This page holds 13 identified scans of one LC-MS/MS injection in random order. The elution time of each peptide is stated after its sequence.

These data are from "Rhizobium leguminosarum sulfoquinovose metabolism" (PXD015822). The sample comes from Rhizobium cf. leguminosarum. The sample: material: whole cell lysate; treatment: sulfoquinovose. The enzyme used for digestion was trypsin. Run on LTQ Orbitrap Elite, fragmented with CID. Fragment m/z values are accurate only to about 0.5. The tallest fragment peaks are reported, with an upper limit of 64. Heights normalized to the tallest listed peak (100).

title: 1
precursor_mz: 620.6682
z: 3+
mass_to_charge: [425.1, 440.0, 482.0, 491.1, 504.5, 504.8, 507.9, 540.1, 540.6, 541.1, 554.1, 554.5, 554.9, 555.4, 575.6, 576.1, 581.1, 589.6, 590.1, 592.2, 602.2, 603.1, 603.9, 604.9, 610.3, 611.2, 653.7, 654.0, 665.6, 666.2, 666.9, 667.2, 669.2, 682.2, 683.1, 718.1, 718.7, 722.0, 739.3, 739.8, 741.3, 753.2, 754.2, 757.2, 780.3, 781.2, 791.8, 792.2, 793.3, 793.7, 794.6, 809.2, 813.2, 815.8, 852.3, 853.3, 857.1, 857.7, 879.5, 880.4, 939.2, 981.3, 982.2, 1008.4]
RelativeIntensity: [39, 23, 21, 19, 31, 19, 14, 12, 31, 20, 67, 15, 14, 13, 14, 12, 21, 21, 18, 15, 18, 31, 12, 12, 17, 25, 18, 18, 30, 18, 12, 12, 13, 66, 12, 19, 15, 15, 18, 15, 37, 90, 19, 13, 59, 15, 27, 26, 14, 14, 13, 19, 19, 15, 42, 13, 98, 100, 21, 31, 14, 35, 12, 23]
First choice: GLKPGDVIVEVAQEFMK
Confidence: 0.99
Assigned peaks:
425.1  y_3
491.1  y_8^2
504.5  b_10^2
540.6  y_9^2
554.1  y_4
589.6  b_12^2
653.7  b_13^2
682.2  y_5
683.1  y_5+i
753.2  y_6
754.2  y_6+i
780.3  b_8
791.8  b_15^2
852.3  y_7
853.3  y_7+i
857.7  b_16^2
981.3  y_8
982.2  y_8+i
1008.4  b_10
Retention time: 110.8 min

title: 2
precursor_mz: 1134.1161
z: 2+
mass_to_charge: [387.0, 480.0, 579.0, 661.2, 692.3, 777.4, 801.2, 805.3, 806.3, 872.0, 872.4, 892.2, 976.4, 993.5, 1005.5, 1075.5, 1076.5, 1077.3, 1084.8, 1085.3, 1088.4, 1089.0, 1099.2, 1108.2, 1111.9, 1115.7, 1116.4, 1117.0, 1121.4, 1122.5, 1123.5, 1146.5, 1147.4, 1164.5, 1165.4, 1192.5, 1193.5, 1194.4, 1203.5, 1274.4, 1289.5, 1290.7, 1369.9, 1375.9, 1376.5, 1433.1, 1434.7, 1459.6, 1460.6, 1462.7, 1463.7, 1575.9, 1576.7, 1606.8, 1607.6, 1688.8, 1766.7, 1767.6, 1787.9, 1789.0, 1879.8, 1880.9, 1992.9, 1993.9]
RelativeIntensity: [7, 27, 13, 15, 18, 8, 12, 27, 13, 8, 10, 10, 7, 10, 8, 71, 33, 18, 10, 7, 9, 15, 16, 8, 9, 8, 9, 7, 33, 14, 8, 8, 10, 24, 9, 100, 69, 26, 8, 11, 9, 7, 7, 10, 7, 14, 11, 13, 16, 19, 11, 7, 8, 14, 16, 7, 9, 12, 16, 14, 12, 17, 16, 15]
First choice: (-17.03)-QRPDVIISTGAAPGLFC(+57.02)LLAGK
Confidence: 0.99
Assigned peaks:
480.0  b_4
579.0  b_5
661.2  y_6
692.3  b_6
777.4  a_7
805.3  b_7
806.3  b_7+i
976.4  b_9-NH3
993.5  b_9
1075.5  y_10
1076.5  y_10+i
1121.4  b_11
1122.5  b_11+i
1146.5  y_11
1192.5  b_12
1193.5  b_12+i
1274.4  y_13
1289.5  b_13
1459.6  b_15
1462.7  y_15
1463.7  y_15+i
1575.9  y_16
1576.7  y_16+i
1606.8  b_16
1607.6  b_16+i
1688.8  y_17
1766.7  b_17
1767.6  b_17+i
1787.9  y_18
1789.0  y_18+i
1879.8  b_18
1992.9  b_19
1993.9  b_19+i
Retention time: 111.1 min

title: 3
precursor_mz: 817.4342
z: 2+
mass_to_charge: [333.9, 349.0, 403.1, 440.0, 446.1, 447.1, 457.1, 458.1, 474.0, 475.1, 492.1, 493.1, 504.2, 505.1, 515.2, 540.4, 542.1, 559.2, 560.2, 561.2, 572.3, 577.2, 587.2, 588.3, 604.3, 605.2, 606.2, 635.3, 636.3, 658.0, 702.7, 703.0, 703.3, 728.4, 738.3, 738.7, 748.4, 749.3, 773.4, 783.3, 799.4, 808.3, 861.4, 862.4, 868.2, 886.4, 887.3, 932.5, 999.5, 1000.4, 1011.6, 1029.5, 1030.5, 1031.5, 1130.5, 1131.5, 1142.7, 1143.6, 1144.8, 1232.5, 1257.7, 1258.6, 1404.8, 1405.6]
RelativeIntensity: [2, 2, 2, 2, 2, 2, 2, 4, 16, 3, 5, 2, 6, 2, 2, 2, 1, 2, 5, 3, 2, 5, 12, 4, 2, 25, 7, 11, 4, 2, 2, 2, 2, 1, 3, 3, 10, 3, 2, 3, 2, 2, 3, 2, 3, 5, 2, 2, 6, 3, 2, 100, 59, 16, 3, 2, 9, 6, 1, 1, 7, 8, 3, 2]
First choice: SAAFDIPALLMTLDR
Confidence: 0.99
Assigned peaks:
403.1  y_3
474.0  b_5-H2O
475.1  b_5-H2O+i
492.1  b_5
493.1  b_5+i
504.2  y_4
505.1  y_4+i
515.2  y_9^2
577.2  a_6
587.2  b_6-H2O
588.3  b_6-H2O+i
605.2  b_6
606.2  b_6+i
635.3  y_5
636.3  y_5+i
703.0  y_12^2
738.3  y_13^2
748.4  y_6
749.3  y_6+i
773.4  b_8
861.4  y_7
862.4  y_7+i
886.4  b_9
887.3  b_9+i
932.5  y_8
999.5  b_10
1000.4  b_10+i
1029.5  y_9
1030.5  y_9+i
1130.5  b_11
1131.5  b_11+i
1142.7  y_10
1143.6  y_10+i
1257.7  y_11
1404.8  y_12
1405.6  y_12+i
Retention time: 114.5 min

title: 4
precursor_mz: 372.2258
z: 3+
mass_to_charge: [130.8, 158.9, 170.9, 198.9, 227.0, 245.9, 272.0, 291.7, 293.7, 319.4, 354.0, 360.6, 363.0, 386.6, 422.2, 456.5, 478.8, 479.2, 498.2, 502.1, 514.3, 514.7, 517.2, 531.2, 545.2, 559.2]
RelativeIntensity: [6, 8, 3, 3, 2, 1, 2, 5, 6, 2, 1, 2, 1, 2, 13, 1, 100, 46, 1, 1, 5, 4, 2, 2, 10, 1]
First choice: SALAMGLKPVK
Confidence: 0.99
Assigned peaks:
130.8  a_2
158.9  b_2
272.0  b_3
422.2  y_8^2
478.8  y_9^2
514.3  y_10^2
531.2  b_6
Retention time: 33.8 min

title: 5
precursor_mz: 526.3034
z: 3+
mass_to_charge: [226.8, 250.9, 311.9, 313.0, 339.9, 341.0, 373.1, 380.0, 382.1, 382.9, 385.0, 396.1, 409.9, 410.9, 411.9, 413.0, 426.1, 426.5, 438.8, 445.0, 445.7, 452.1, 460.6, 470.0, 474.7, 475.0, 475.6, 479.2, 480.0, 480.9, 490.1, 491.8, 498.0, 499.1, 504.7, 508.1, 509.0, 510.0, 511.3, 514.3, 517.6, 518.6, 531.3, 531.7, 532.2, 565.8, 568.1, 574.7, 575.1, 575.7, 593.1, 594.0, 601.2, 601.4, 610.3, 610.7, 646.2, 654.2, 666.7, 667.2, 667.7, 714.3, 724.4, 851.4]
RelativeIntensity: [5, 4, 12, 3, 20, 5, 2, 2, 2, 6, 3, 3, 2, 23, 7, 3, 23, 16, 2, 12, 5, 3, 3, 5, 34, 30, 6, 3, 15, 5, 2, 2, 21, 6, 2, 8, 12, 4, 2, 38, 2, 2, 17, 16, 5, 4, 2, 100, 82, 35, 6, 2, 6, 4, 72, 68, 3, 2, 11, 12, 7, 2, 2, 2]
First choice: EDIASLPHLLDLLK
Confidence: 0.99
Assigned peaks:
426.1  y_7^2
445.0  y_12^3
474.7  y_8^2
480.0  b_9-H2O^2
531.3  y_9^2
574.7  y_10^2
610.3  y_11^2
667.2  y_12^2
724.4  y_13^2
851.4  y_7
Retention time: 106.1 min

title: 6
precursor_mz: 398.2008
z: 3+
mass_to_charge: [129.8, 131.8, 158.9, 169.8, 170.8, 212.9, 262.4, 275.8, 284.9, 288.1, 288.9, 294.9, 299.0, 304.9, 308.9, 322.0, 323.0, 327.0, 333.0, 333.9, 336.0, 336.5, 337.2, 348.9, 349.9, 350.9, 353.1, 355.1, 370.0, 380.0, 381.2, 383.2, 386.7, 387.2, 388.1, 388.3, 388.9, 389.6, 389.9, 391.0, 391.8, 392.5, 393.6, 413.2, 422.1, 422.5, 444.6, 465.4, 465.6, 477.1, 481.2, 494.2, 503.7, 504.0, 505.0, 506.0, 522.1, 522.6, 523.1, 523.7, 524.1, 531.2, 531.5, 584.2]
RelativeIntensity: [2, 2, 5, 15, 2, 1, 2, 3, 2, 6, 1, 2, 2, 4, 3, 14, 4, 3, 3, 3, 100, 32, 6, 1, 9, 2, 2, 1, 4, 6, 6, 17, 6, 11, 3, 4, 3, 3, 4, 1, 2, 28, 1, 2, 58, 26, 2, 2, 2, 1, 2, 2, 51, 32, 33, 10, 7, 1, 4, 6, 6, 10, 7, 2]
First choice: WYGDFHVLR
Confidence: 0.99
Assigned peaks:
288.1  y_2
322.0  a_2
336.0  y_5^2 or y_8^3
349.9  b_2
350.9  b_2+i
387.2  y_3
388.1  y_3+i
392.5  precursor-H2O^3
422.1  y_7^2
503.7  y_8^2
522.1  b_4
Retention time: 58.0 min

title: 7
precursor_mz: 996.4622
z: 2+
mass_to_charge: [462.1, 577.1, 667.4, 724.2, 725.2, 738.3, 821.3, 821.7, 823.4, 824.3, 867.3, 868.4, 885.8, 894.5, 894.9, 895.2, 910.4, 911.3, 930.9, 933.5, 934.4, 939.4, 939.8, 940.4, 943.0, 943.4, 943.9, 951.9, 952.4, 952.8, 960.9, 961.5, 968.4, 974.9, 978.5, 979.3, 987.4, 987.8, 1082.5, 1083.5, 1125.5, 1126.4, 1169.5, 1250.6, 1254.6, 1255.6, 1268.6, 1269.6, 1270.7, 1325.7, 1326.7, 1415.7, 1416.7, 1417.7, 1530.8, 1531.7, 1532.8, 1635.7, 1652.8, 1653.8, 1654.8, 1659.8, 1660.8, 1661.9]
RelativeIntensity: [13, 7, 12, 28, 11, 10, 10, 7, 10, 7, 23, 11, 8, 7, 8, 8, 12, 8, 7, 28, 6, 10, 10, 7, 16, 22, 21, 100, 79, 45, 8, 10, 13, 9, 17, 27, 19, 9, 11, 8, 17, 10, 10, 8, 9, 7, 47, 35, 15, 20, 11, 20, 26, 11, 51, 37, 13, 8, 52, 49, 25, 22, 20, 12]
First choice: GGPKPTEAETNSVFDEKDA
Confidence: 0.99
Assigned peaks:
462.1  y_4
667.4  b_7
724.2  y_6
725.2  y_6+i
738.3  b_8
823.4  y_7
824.3  y_7+i
867.3  b_9
868.4  b_9+i
894.9  b_17^2
910.4  y_8
911.3  y_8+i
939.4  y_17^2
951.9  b_18^2
968.4  b_10
987.4  precursor-H2O^2
1082.5  b_11
1083.5  b_11+i
1125.5  y_10
1126.4  y_10+i
1169.5  b_12
1250.6  b_13-H2O
1254.6  y_11
1255.6  y_11+i
1268.6  b_13
1269.6  b_13+i
1325.7  y_12
1326.7  y_12+i
1415.7  b_14
1530.8  b_15
1531.7  b_15+i
1635.7  y_15-NH3
1652.8  y_15
1653.8  y_15+i
1659.8  b_16
1660.8  b_16+i
Retention time: 32.3 min

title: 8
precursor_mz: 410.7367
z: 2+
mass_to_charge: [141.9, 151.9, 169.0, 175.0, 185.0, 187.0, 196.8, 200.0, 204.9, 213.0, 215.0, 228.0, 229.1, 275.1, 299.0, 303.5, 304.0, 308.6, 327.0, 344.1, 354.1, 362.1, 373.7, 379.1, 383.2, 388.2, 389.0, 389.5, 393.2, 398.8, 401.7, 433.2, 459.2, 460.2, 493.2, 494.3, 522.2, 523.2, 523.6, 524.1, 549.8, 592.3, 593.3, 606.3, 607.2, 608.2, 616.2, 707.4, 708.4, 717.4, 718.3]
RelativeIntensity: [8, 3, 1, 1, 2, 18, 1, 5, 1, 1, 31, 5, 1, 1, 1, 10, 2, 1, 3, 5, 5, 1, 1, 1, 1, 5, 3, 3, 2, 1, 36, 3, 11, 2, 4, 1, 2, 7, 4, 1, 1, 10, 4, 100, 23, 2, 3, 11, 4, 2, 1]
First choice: ITFANVR
Confidence: 0.95
Assigned peaks:
187.0  a_2
215.0  b_2
303.5  y_5^2
344.1  b_3-H2O
354.1  y_6^2
388.2  y_3
401.7  precursor-H2O^2
433.2  b_4
459.2  y_4
460.2  y_4+i
606.3  y_5
607.2  y_5+i
707.4  y_6
708.4  y_6+i
Retention time: 33.8 min

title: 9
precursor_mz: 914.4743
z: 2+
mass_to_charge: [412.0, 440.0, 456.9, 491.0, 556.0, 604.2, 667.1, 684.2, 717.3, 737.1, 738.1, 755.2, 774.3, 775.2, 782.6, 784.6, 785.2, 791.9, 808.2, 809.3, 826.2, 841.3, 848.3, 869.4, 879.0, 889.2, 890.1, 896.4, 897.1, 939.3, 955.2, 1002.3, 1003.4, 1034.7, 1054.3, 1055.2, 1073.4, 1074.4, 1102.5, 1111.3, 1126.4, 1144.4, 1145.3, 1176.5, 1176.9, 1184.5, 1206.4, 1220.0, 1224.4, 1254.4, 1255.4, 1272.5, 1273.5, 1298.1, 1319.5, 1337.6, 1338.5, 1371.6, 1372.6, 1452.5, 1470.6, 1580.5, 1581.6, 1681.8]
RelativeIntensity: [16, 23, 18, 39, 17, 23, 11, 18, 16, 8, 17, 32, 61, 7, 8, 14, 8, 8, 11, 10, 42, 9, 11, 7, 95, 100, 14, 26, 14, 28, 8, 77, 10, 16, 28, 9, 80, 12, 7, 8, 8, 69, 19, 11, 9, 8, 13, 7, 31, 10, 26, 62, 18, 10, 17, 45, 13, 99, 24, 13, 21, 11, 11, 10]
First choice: DGNAVVQAAIDGLIDQTK
Confidence: 0.99
Assigned peaks:
440.0  b_5-NH3
456.9  b_5
491.0  y_4
556.0  b_6
604.2  y_5
667.1  b_7-NH3
684.2  b_7
717.3  y_6
737.1  b_8-H2O
738.1  b_8-NH3
755.2  b_8
774.3  y_7
775.2  y_7+i
808.2  b_9-H2O
826.2  b_9
889.2  y_8
890.1  y_8+i
939.3  b_10
1002.3  y_9
1003.4  y_9+i
1054.3  b_11
1055.2  b_11+i
1073.4  y_10
1074.4  y_10+i
1111.3  b_12
1126.4  y_11-H2O
1144.4  y_11
1145.3  y_11+i
1206.4  b_13-H2O
1224.4  b_13
1272.5  y_12
1273.5  y_12+i
1319.5  b_14-H2O
1337.6  b_14
1338.5  b_14+i
1371.6  y_13
1372.6  y_13+i
1452.5  b_15
1470.6  y_14
1580.5  b_16
1581.6  b_16+i
1681.8  b_17
Retention time: 114.6 min

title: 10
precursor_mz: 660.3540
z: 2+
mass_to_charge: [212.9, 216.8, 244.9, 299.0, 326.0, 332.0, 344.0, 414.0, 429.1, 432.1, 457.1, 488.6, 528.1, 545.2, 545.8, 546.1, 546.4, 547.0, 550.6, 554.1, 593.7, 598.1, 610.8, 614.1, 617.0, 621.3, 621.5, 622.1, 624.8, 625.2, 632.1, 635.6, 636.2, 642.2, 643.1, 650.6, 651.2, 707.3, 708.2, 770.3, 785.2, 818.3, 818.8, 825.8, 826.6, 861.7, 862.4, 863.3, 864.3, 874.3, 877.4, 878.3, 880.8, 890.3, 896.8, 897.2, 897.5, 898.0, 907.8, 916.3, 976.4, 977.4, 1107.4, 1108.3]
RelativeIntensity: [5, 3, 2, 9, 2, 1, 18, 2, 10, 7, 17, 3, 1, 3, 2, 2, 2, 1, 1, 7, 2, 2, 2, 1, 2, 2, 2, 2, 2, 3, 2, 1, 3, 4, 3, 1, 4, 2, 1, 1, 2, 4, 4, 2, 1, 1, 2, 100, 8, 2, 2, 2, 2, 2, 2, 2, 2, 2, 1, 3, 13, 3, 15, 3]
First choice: VLMIPDEYLAR
Confidence: 0.99
Assigned peaks:
212.9  b_2
344.0  b_3
429.1  a_4
432.1  y_7^2
457.1  b_4
488.6  y_8^2
863.3  y_7
864.3  y_7+i
976.4  y_8
977.4  y_8+i
1107.4  y_9
1108.3  y_9+i
Retention time: 78.4 min

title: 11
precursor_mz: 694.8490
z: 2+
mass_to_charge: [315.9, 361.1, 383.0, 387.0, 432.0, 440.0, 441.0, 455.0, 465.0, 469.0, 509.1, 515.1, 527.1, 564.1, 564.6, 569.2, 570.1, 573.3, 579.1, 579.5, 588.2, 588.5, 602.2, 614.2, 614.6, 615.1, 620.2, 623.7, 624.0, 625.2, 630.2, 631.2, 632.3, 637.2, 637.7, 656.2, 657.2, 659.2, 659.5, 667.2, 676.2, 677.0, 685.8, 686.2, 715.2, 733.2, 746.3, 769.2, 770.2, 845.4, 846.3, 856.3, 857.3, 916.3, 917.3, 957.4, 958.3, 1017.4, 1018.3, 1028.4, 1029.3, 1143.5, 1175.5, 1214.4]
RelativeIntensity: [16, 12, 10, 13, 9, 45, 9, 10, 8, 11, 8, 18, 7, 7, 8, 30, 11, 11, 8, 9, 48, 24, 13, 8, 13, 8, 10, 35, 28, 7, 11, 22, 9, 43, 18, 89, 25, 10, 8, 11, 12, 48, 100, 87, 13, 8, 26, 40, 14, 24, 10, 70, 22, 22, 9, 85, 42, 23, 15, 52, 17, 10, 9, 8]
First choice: AAAFATSLSEGHAR
Confidence: 0.99
Assigned peaks:
361.1  b_4
383.0  y_3
432.0  b_5
440.0  y_4
441.0  y_4+i
515.1  b_6-H2O
569.2  y_5
570.1  y_5+i
579.1  y_11-H2O^2
588.2  y_11^2
602.2  b_7-H2O
620.2  b_7
623.7  y_12^2
656.2  y_6
657.2  y_6+i
659.2  y_13^2
685.8  precursor-H2O^2
715.2  b_8-H2O
733.2  b_8
769.2  y_7
770.2  y_7+i
856.3  y_8
857.3  y_8+i
957.4  y_9
958.3  y_9+i
1028.4  y_10
1029.3  y_10+i
1143.5  b_12
1175.5  y_11
1214.4  b_13
Retention time: 28.5 min

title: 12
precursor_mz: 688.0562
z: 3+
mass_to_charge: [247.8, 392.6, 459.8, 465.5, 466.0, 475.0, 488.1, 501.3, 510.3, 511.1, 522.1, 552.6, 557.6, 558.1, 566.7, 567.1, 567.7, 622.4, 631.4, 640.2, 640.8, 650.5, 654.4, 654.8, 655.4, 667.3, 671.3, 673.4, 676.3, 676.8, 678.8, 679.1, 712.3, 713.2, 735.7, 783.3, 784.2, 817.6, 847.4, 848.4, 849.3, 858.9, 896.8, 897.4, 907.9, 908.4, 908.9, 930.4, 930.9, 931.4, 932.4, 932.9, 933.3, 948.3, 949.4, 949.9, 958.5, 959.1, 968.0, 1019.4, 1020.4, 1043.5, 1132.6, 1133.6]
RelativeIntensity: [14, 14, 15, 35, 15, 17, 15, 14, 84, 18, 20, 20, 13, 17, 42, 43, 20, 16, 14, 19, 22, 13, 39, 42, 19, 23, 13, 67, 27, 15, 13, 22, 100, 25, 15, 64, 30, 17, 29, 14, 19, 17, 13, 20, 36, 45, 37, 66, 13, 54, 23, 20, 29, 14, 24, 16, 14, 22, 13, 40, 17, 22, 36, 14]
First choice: TPAVNRPLVAIFAGNHGVTK
Confidence: 0.99
Assigned peaks:
501.3  b_10-H2O^2
510.3  b_10^2
522.1  y_10^2
567.1  b_11^2
631.4  b_12-H2O^2
640.8  b_12^2
654.4  y_19^3
676.3  b_13^2
712.3  y_7
713.2  y_7+i
783.3  y_8
784.2  y_8+i
847.4  y_16^2
849.3  b_8 or b_17-H2O^2
858.9  b_17^2
896.8  y_17^2
908.4  b_18^2
930.4  y_9
932.9  y_18^2
949.4  b_19-H2O^2
958.5  b_19^2
1019.4  b_10
1020.4  b_10+i
1043.5  y_10
1132.6  b_11
1133.6  b_11+i
Retention time: 54.8 min

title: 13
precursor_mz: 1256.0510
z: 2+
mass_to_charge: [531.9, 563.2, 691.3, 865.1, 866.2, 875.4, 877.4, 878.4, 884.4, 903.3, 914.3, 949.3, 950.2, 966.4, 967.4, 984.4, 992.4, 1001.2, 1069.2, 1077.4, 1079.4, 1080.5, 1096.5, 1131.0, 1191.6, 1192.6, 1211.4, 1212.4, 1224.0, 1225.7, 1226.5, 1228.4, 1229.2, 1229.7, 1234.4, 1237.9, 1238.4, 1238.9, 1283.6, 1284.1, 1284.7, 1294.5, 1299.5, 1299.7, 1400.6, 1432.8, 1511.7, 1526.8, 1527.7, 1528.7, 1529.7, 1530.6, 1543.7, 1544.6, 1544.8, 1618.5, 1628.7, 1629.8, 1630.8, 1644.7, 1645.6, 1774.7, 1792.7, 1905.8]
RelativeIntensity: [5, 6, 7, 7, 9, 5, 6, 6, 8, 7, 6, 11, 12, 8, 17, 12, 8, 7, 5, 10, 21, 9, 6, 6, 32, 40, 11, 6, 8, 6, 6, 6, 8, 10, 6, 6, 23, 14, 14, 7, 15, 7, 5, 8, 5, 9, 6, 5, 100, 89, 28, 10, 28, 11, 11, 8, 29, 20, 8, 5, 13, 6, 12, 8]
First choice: EDIM(+15.99)TNYTPFGFSDWQTEVSK
Confidence: 0.99
Assigned peaks:
563.2  y_5
691.3  y_6
866.2  b_7-NH3
877.4  y_7
966.4  b_8-H2O
967.4  b_8-NH3
984.4  b_8
992.4  y_8
1077.4  y_18^2
1079.4  y_9
1080.5  y_9+i
1191.6  y_20^2
1211.4  b_10-NH3
1212.4  b_10-NH3+i
1226.5  y_10
1228.4  b_10
1283.6  y_11
1527.7  y_13
1528.7  y_13+i
1628.7  y_14
1629.8  y_14+i
1774.7  y_15-NH3
1905.8  y_16
Retention time: 103.6 min